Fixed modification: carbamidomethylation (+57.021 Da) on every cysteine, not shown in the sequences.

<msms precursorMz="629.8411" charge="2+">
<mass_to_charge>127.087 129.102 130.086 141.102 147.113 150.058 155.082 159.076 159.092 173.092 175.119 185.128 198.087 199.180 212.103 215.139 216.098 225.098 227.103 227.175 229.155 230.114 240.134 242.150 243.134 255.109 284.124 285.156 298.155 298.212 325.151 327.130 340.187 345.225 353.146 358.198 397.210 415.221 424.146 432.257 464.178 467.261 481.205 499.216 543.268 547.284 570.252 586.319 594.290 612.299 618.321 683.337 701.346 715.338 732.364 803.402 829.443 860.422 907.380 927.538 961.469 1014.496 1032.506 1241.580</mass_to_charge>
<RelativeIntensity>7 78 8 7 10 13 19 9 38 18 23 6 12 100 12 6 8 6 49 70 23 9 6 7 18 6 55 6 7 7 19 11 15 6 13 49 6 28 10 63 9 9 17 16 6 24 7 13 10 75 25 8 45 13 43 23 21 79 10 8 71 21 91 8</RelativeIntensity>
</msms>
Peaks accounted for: y1 +R = 175.119 | y3 +AV = 345.225 | y4 +S = 432.257 | y5 +D = 547.284 | y6 +A = 618.321 | y7 +N = 732.364 | y8 +A = 803.402 | y9 +G = 860.422 | y10 +T = 961.469 | y11 +A = 1032.506 | b2 +LL = 227.175 | b3 +A = 298.212 | y7-17 = 715.338 | y11-18 = 1014.496 | a2 = 199.180 | internal-AT-18 = 155.082 | internal-TG = 159.076 | internal-AT = 173.092 | internal-LA = 185.128 | internal-ATG-18 = 212.103 | internal-ATG = 230.114
Candidate: LLATGANADSAVR
Estimated confidence: confident
PTMs: none
Molecular formula: C52H91N17O19
Calculated monoisotopic mass: 1257.6677 Da
Mass error: -0.1 ppm
Explained intensity: 48%
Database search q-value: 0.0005
Specificity: one end was not made by the enzyme

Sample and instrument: The sample material stems from Caenorhabditis elegans. Protease for the digest: chymotrypsin.